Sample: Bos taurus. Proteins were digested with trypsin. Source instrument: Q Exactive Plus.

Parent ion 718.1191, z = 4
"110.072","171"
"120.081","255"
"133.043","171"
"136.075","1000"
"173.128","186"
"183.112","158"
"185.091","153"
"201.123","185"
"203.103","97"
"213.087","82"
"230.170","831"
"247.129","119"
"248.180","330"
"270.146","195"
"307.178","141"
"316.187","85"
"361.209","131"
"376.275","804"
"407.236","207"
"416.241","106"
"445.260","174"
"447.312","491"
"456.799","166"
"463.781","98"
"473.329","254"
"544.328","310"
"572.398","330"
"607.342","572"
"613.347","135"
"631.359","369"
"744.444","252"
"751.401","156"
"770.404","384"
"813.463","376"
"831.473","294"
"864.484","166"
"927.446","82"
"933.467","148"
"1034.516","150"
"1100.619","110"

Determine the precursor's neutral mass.
It comes to 2868.447 Da, via (m/z − 1.00728) × 4.

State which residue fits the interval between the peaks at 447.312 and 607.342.
The gap is 160.030, which matches cysteine (C) with carbamidomethylation, residue mass 160.031.

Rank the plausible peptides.
(tmt)-SQVSLSLSSVTTEDTATYYC(cam)AK(tmt) 99%

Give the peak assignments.
136.075: Y immonium, 230.170: cleaved tag, 376.275: y1, 607.342: y3, 447.312: y2, 770.404: y4, 813.463: b6-H2O, 631.359: b4, 544.328: b3, 831.473: b6, 744.444: b5, 173.128: int(SL-CO), 201.123: int(SL), 445.260: b2, 133.043: C(cam) immonium, 183.112: int(SL-H2O), 185.091: int(TT-H2O), 1034.516: y6, 933.467: y5, 613.347: b4-H2O, 1100.619: b9-H2O, 203.103: int(TT)